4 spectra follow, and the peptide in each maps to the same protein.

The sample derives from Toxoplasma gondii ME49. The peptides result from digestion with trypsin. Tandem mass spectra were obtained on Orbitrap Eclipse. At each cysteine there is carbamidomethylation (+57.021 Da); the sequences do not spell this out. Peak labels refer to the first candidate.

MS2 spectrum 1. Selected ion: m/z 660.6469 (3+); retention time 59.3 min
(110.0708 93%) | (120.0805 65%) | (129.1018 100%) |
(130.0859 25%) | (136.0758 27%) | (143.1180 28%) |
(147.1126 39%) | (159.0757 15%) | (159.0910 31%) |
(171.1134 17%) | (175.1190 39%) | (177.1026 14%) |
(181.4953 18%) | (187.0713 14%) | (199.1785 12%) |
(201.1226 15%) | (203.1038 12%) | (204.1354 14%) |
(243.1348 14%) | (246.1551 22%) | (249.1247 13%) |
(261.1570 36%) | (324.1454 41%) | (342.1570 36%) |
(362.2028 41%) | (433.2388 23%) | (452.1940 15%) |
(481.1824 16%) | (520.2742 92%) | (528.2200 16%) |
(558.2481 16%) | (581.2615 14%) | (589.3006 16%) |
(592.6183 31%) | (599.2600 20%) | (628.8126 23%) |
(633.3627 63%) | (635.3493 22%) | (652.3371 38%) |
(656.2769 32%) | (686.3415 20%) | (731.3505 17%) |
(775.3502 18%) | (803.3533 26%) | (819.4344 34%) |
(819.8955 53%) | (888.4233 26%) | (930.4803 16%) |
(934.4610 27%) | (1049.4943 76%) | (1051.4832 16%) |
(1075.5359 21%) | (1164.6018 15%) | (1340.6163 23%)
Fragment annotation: H immonium (110.07); F immonium (120.08); y1-H2O (129.10); y1-NH3 (130.09); y1 (147.11); int(SA) (159.08); W immonium (159.09); a2 (177.10); int(GE) (187.07); int(LS) (201.12); y2 (204.14); y3 (261.16); b3-H2O (324.15); b3 (342.16); y4 (362.20); y5 (433.24); y6 (520.27); b5 (528.22); b10²⁺ (581.26); y11²⁺ (589.30); y16³⁺ (592.62); y7 (633.36); b6 (656.28); a7 (775.35); b7 (803.35); y8 (819.43); y15²⁺ (819.90); y16²⁺ (888.42); y9 (934.46); y10 (1049.49)
Rank 1: GFHGEQFKDDWLSATGGK
Confidence: 99%

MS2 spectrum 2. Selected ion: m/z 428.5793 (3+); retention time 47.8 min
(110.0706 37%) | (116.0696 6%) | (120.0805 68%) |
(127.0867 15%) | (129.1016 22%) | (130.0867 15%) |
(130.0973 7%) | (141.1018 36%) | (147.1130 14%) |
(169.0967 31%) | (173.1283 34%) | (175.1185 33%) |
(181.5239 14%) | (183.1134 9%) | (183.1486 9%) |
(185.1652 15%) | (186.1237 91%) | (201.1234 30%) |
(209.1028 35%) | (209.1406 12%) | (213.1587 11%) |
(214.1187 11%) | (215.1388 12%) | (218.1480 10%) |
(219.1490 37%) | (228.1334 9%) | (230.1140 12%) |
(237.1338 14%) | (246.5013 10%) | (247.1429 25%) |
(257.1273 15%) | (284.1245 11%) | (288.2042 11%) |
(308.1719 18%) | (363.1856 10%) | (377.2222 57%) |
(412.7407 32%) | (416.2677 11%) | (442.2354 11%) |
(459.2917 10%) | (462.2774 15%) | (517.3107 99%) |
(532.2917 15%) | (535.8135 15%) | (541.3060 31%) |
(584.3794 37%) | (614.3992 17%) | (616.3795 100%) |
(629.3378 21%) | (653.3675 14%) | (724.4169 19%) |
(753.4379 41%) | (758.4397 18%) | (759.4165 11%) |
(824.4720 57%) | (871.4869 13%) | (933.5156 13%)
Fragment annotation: H immonium (110.07); F immonium (120.08); int(VT-CO) (173.13); y1 (175.12); int(VT-H2O) (183.11); a2 (186.12); int(VT) (201.12); int(AH) (209.10); int(HV-CO) (209.14); b2 (214.12); int(VF-CO) (219.15); int(TQ) (230.11); int(HV) (237.13); int(VF) (247.14); y2 (288.20); int(VAH) (308.17); y6²⁺ (377.22); y7²⁺ (412.74); y3 (416.27); y8²⁺ (462.28); y4 (517.31); y9²⁺ (535.81); y5 (616.38); y6 (753.44); y7 (824.47)
Rank 1: NVFVAHVTQLR
Confidence: 99%

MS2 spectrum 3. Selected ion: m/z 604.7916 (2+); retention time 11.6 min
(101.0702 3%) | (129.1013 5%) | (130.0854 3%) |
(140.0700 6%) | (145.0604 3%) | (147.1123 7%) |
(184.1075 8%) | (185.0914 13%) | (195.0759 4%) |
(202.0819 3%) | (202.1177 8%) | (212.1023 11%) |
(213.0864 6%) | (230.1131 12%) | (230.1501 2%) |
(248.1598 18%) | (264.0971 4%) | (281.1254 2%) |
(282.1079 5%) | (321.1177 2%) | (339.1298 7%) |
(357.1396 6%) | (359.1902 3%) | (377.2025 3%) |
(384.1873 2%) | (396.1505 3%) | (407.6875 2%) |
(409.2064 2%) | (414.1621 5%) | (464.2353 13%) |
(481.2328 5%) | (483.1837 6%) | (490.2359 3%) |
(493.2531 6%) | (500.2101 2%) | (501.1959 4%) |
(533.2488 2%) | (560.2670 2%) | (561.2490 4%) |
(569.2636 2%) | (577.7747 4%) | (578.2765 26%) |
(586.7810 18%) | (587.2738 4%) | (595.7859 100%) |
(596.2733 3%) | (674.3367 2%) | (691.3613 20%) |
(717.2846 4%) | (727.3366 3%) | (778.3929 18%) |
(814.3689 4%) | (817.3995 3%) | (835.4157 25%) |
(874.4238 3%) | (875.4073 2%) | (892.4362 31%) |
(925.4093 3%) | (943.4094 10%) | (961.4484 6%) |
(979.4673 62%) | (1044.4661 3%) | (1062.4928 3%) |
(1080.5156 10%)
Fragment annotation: a1 (101.07); y1-H2O (129.10); y1-NH3 (130.09); int(SG) (145.06); y1 (147.11); int(NS) (202.08); a2 (202.12); b2-H2O (212.10); b2-NH3 (213.09); b2 (230.11); y2-H2O (230.15); y2 (248.16); b4-NH3 (357.14); y3-H2O (359.19); y3 (377.20); y8-H2O²⁺ (409.21); b5-NH3 (414.16); y4 (464.24); y10-H2O²⁺ (481.23); y10²⁺ (490.24); b6-H2O (500.21); b6-NH3 (501.20); y5-H2O (560.27); y5-NH3 (561.25); y5 (578.28); prec-H2O²⁺ (595.79); prec-NH3²⁺ (596.27); y6-NH3 (674.34); y6 (691.36); b8-H2O (727.34); y7 (778.39); b9-H2O (814.37); y8-H2O (817.40); y8 (835.42); y9-H2O (874.42); y9-NH3 (875.41); y9 (892.44); b10-H2O (943.41); y10-H2O (961.45); y10 (979.47); b11-H2O (1044.47); y11 (1080.52)
Rank 1: QTSGGSLNSETK
Confidence: 99%

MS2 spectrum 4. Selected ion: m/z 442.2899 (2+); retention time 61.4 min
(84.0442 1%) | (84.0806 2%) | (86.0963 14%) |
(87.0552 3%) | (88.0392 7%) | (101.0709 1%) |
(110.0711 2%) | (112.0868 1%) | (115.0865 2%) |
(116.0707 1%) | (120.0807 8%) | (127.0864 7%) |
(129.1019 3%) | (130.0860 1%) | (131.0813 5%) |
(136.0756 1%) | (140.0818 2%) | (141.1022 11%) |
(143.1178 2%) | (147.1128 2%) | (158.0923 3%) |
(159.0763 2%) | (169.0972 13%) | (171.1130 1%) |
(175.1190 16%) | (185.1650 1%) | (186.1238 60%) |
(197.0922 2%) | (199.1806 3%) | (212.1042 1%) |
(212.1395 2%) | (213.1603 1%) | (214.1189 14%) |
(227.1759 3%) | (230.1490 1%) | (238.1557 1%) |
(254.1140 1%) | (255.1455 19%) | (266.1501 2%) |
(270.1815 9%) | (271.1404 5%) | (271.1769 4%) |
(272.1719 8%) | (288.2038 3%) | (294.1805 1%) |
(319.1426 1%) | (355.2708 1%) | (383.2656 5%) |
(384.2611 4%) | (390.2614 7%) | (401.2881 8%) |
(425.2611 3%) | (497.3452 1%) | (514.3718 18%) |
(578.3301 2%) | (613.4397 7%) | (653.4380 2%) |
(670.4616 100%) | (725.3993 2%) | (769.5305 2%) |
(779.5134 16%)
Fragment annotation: L/I immonium (86.10); a1 (87.06); R-NH3 immonium (112.09); y1-NH3 (158.09); y1 (175.12); int(VI-CO) (185.17); a2 (186.12); b2-NH3 (197.09); int(IL-CO) (199.18); int(VI) (213.16); b2 (214.12); int(IL) (227.18); b3-NH3 (254.11); int(GVI) (270.18); b3 (271.14); y2-NH3 (271.18); y2 (288.20); int(GVIL) (383.27); y3-NH3 (384.26); y3 (401.29); y4-NH3 (497.35); y4 (514.37); y5 (613.44); y6-NH3 (653.44); y6 (670.46); y7 (769.53)
Rank 1: NVGVILLR
Confidence: 99%

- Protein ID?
  Uncharacterized protein (TGME49_266080, S8EZ69).

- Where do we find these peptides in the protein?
  QTSGGSLNSETK (530-541), NVGVILLR (573-580), NVFVAHVTQLR (685-695), GFHGEQFKDDWLSATGGK (709-726).

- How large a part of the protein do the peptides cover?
  Coverage: 49 of 728 residues, 7%.